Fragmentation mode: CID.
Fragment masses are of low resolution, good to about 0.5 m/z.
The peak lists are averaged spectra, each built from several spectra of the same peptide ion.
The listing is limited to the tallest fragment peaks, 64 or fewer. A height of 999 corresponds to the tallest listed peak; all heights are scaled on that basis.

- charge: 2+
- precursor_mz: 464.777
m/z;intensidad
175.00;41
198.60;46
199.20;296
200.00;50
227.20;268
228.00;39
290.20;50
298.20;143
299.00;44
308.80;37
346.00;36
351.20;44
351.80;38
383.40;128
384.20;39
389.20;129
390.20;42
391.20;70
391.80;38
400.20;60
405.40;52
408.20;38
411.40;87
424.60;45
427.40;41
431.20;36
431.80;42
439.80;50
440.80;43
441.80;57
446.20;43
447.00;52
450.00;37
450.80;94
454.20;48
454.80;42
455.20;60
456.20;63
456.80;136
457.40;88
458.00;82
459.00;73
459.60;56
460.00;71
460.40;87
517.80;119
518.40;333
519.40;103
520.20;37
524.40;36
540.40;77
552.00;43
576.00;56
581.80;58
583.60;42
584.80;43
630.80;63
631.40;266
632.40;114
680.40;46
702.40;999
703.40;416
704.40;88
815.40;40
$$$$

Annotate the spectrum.
y2 = 290.20, y3 = 389.20, y4 = 518.40, y5 = 631.40, y6 = 702.40, y7 = 815.40, b2 = 227.20, b3 = 298.20, b4 = 411.40, b5 = 540.40, a2 = 199.20, y3 iso1 = 390.20, y4 iso1 = 519.40, y5 iso1 = 632.40, y6 iso1 = 703.40

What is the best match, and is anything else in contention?
1. ILAIEVDR: 99%

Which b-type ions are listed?
b2, b3, b4 and b5.

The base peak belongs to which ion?
The ion at m/z 702.40 is y6, corresponding to the last 6 residues (AIEVDR), charge 1+.

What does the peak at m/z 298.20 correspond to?
Ion: b3. m/z: 298.20. Corresponds to the first 3 residues (ILA), charge 1+.

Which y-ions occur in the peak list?
y2, y3, y4, y5, y6 and y7.